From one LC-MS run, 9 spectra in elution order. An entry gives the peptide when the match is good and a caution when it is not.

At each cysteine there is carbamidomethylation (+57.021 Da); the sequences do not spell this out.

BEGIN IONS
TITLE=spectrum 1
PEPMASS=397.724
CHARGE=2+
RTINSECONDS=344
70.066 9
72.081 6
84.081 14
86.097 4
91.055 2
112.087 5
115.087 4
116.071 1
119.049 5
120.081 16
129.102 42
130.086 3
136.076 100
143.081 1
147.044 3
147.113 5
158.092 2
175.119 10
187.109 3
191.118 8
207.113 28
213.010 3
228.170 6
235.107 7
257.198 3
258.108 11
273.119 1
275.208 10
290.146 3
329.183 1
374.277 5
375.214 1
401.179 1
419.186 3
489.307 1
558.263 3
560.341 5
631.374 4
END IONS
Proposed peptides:
- YAGEVKK (confidence 85%)
Interpreted peaks: imm V at 72.081, imm K-NH3 at 84.081, y1-H2O at 129.102, y1-NH3 at 130.086, imm Y at 136.076, y1 at 147.113, a2 at 207.113, int(VK) at 228.170, b2 at 235.107, y2-H2O at 257.198, int(AGE) at 258.108, y2 at 275.208, y3 at 374.277, y5 at 560.341, y6 at 631.374

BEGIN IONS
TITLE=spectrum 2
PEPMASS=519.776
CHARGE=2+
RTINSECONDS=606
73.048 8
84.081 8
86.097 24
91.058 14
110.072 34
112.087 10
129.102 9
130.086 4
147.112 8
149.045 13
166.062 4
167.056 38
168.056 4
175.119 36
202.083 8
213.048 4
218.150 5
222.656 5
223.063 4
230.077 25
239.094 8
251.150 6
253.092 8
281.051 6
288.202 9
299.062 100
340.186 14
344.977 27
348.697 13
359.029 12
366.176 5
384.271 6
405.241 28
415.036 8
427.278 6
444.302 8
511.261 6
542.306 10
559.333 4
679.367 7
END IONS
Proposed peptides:
- NDIHDLRR (confidence 90%)
Interpreted peaks: imm L/I at 86.097, imm H at 110.072, imm R-NH3 at 112.087, y1 at 175.119, a2 at 202.083, b2-NH3 at 213.048, b2 at 230.077, int(IH) at 251.150, int(HD) at 253.092, y5-NH3^2+ at 340.186, y5^2+ at 348.697, int(DIH) at 366.176, y6^2+ at 405.241, y3-NH3 at 427.278, y3 at 444.302, parent-NH3^2+ at 511.261, y4-NH3 at 542.306, y4 at 559.333, y5-NH3 at 679.367

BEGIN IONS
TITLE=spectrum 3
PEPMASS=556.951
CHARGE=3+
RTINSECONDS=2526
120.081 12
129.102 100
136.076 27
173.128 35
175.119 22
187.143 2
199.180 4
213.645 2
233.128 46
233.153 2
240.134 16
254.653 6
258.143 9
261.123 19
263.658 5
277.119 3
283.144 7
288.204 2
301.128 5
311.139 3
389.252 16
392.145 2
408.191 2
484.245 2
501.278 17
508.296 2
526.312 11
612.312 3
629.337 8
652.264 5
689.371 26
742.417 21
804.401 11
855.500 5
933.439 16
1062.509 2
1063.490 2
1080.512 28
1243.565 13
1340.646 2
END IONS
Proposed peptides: unknown

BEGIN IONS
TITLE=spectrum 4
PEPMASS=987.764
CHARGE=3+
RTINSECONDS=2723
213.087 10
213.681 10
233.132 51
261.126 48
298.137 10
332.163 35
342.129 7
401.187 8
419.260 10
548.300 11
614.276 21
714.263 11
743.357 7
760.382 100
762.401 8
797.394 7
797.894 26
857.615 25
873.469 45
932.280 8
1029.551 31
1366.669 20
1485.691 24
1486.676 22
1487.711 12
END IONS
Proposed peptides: none found

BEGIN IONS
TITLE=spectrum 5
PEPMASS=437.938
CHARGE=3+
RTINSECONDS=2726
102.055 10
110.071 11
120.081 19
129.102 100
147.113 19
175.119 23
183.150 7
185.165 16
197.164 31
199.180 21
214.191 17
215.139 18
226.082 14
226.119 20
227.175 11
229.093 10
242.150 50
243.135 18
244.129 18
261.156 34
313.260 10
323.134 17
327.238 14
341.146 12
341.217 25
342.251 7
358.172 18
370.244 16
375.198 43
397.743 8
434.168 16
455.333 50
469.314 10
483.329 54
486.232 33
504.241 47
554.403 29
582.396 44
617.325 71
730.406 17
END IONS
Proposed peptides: not identified

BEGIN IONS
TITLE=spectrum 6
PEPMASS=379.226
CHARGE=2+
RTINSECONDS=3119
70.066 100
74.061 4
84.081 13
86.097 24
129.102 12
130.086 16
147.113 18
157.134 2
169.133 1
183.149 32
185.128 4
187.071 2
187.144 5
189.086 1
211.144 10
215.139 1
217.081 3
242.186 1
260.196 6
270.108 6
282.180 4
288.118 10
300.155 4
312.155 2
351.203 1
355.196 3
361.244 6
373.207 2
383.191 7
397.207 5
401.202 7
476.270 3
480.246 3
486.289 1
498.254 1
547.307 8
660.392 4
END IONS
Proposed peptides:
- PIGETLK (confidence 80%)
Interpreted peaks: imm P at 70.066, imm T at 74.061, imm K-NH3 at 84.081, imm L/I at 86.097, y1-H2O at 129.102, y1-NH3 at 130.086, y1 at 147.113, a2 at 183.149, int(GE) at 187.071, int(TL-CO) at 187.144, b2 at 211.144, int(TL) at 215.139, y2-H2O at 242.186, y2 at 260.196, int(GET-H2O) at 270.108, int(GET) at 288.118, int(IGE) at 300.155, y3 at 361.244, b4 at 397.207, int(IGET) at 401.202, b5-H2O at 480.246, b5 at 498.254, y5 at 547.307, y6 at 660.392

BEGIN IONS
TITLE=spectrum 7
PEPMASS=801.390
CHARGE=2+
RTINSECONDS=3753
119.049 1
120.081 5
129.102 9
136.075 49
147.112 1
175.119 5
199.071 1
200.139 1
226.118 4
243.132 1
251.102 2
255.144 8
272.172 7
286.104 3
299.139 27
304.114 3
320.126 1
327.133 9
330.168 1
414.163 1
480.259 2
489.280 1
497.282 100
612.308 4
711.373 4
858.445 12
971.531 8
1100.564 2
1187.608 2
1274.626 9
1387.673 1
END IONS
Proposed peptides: unknown

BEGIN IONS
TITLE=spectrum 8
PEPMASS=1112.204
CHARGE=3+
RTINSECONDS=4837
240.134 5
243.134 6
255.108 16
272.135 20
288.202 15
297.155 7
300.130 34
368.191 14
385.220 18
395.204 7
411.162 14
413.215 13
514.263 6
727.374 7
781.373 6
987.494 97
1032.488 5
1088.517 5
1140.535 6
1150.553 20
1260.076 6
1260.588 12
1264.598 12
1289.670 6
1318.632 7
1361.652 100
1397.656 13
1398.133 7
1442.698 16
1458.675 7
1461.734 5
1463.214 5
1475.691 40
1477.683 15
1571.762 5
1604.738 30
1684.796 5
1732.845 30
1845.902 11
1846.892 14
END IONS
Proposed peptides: no confident match

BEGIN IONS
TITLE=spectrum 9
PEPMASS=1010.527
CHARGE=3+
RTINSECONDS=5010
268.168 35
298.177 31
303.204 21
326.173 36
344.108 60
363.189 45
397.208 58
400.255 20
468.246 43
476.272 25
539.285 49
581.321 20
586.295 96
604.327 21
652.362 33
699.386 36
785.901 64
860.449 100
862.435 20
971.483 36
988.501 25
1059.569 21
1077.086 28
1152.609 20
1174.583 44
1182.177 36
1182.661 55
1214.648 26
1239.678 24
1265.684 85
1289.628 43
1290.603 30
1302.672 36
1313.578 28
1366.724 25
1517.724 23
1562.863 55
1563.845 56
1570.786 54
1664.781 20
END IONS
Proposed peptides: not identified

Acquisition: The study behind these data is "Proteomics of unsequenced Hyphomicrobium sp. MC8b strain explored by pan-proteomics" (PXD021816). The sample derives from Hyphomicrobium sp. MC8b. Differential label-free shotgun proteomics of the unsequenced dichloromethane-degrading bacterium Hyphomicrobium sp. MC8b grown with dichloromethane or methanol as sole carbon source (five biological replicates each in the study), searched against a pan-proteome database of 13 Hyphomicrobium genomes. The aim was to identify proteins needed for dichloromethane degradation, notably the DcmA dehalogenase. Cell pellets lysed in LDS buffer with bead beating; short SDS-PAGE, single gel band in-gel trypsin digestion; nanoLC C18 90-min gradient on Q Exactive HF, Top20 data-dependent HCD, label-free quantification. The sample: strain: MC8b; material: cells; medium: mineral minimal medium; time: exponential phase; genome: PRJEB40967. Peptides were generated by digestion with trypsin. Instrument: Q Exactive HF.